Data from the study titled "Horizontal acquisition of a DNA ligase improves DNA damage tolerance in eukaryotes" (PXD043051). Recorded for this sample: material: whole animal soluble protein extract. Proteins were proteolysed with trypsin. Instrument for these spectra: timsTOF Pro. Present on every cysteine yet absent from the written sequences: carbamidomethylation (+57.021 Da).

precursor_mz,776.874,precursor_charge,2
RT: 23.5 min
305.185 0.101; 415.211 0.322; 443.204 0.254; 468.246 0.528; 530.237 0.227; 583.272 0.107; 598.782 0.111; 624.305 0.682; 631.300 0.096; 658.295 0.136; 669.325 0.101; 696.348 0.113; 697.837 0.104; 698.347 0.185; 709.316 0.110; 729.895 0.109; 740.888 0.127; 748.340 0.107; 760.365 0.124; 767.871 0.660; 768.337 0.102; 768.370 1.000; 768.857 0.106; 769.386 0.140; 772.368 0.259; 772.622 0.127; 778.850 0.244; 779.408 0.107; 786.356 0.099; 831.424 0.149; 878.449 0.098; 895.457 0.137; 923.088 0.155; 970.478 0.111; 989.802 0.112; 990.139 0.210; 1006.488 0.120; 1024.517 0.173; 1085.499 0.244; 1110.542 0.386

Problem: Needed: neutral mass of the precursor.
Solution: With 1.00728 as the proton mass, (m/z − 1.00728) × 2 = 1551.733 Da.

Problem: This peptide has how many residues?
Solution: Its length is 14 residues.

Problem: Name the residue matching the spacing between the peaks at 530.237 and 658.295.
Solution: Gap of 128.058 observed, consistent with residue mass 128.059 for glutamine (Q).

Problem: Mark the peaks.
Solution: 305.185: y3 | 415.211: a4 | 443.204: b4 | 468.246: y4 | 530.237: b5 | 583.272: y5 | 624.305: y11^2 | 658.295: b6 | 696.348: y6 | 697.837: y12^2 | 767.871: prec-H2O^2 | 768.337: b7-H2O | 768.370: prec-NH3^2 | 786.356: b7 | 895.457: y8 | 970.478: b9 | 1006.488: y9-NH3 | 1085.499: b10 | 1110.542: y10

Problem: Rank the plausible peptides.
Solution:
#1 GTFHSQQALDYGTK (confidence 99%)

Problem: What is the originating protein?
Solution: Succinate--CoA ligase [ADP/GDP-forming] subunit alpha, mitochondrial (EDS130_LOCUS38964, A0A815P1R3, Adineta ricciae), residues 67 to 80 (other genes whose proteins hold it: 13).

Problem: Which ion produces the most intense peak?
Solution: That peak, m/z 768.370, is prec-NH3^2: the whole peptide after loss of ammonia.